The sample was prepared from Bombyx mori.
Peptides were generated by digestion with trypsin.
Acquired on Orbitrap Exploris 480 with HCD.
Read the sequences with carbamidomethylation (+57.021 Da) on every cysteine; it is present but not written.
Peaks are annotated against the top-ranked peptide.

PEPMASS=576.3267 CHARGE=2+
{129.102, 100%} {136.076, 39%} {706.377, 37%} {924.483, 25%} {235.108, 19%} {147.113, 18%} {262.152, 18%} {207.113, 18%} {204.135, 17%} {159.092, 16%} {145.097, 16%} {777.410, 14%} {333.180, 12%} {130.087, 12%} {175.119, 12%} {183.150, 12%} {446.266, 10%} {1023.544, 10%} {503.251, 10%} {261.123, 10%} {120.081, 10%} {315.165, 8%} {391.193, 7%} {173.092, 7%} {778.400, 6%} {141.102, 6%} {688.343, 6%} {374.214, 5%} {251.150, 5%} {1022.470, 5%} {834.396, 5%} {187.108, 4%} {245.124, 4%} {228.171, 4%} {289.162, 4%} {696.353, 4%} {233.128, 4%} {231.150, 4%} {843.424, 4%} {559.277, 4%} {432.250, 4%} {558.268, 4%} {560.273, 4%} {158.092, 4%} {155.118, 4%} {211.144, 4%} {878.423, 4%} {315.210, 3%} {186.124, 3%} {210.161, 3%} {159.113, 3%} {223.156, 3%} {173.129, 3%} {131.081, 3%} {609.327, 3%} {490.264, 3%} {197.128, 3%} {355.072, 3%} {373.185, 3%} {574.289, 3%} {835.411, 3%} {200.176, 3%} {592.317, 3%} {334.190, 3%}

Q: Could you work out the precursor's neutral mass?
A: (m/z − 1.00728) × 2 = 1150.639 Da.

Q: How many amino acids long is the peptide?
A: Residue count: 10.

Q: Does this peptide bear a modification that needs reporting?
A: No, there is none to report.

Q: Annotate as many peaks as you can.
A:
  120.081 imm F
  129.102 y1-H2O
  130.087 y1-NH3
  136.076 imm Y
  147.113 y1
  186.124 y2-H2O
  187.108 y2-NH3
  200.176 a2
  204.135 y2
  210.161 b2-H2O
  211.144 b2-NH3
  228.171 b2
  315.165 y3-H2O
  333.180 y3
  446.266 y4
  503.251 int. PYLE
  560.273 int. PYLEG
  609.327 y5
  706.377 y6
  777.410 y7
  924.483 y8
  1023.544 y9

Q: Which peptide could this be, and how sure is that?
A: KVFAPYLEGK 0.99

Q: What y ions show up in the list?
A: y1, y2, y3, y4, y5, y6, y7, y8 and y9.